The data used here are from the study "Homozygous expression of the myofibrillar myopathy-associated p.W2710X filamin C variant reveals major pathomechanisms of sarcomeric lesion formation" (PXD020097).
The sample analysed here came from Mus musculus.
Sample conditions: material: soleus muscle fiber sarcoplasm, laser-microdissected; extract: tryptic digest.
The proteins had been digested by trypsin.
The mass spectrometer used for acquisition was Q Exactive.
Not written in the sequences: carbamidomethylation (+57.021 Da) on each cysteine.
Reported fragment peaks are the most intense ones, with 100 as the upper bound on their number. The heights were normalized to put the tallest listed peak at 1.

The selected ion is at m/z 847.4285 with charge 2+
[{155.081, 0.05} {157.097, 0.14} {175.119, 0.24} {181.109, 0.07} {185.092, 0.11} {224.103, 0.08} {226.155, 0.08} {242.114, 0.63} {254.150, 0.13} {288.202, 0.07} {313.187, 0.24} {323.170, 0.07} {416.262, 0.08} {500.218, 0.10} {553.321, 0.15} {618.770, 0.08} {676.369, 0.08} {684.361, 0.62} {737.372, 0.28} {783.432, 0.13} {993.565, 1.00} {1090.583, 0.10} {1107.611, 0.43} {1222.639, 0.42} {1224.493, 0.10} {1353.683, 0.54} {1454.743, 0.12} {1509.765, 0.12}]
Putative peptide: SPGVMDNPLVMHQLR
Confidence: 0.99
Modified residues: none | Molecular formula: C72H120N22O21S2 | Theoretical neutral mass: 1692.8440 Da | Cleavages seen: 12 of 14 | Taxon: Mus musculus | Order not fixed by the main ion series: S1-P2, P8-L9
Peak annotations:
155.081  int. PG
157.097  a2
175.119  y1
185.092  b2
224.103  b3-H2O
242.114  b3
254.150  int. PGV
288.202  y2
323.170  b4-H2O
416.262  y3
500.218  int. PGVMD
553.321  y4
684.361  y5
783.432  y6
993.565  y8
1090.583  y9-NH3
1107.611  y9
1222.639  y10
1353.683  y11
1509.765  y13